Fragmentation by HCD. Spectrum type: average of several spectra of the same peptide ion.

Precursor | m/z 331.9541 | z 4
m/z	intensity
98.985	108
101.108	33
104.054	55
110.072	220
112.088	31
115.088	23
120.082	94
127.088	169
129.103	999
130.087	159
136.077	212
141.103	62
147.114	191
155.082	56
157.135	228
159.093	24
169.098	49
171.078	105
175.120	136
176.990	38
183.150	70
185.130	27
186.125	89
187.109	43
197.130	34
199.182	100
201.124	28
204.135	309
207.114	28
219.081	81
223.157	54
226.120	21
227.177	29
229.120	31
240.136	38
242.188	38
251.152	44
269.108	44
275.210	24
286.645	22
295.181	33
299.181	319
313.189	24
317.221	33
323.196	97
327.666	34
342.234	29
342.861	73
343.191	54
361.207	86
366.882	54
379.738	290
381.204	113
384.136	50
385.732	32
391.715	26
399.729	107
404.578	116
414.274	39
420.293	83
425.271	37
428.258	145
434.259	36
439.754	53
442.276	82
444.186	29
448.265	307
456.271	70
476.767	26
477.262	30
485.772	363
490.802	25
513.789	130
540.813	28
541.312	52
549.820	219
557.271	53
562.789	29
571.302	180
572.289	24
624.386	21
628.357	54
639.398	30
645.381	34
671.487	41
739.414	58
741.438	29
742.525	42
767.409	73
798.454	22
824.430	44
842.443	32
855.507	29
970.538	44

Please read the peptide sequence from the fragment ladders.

The precursor at m/z 331.9541 with charge 4+ has a neutral mass of 1323.787 Da.

Take water plus a proton (19.018) as the start and read the y series from the C-terminus:
y1 147.114: +128.096 = K
y2 204.135: +57.021 = G
y3 317.221: +113.086 = L/I
y4 414.274: +97.053 = P
y 855.507: +441.233 = an unassigned stretch
y 970.538: +115.031 = D
Intact peptide (MH+) less the final y ion: 354.26 = an unassigned stretch

The b ions, taken from the N-terminus, build up from a proton (1.007):
b2 227.177: +226.170 = a gap consistent with L/I + L/I
b 798.454: +571.277 = an unassigned stretch

The complement of y 970.538 lies 128.09 from b 227.177: K
The complement of y 855.507 lies 328.16 from b 798.454: an unassigned stretch
The complement of y 414.274 lies 113.07 from b 798.454: L/I

Together the steps give {226.170}KD{328.16}LPLGK, with each open stretch written as its mass. Read L as L or I.

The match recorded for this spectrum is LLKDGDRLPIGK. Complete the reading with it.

LL weighs 226.168, for the gap of 226.170.
GDR weighs 328.150, for the gap of 328.16.
Whole peptide: calculated 1323.787 Da, measured 1323.787.

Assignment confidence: almost certain, 99%
Ions assigned:
mz,ion
147.114,y1
204.135,y2
317.221,y3
414.274,y4
342.234,y6^2+
855.507,y8
428.258,y8^2+
970.538,y9
485.772,y9^2+
549.820,y10^2+
366.882,y10^3+
404.578,y11^3+
227.177,b2
798.454,b7
399.729,b7^2+
456.271,b8^2+
129.103,y1-H2O
130.087,y1-NH3
186.125,y2-H2O
187.109,y2-NH3
476.767,y9-H2O^2+
477.262,y9-NH3^2+
540.813,y10-H2O^2+
541.312,y10-NH3^2+
199.182,a2
442.276,parent^3+
444.186,DGDR internal
101.108,Imm-K
112.088,Imm-R-NH3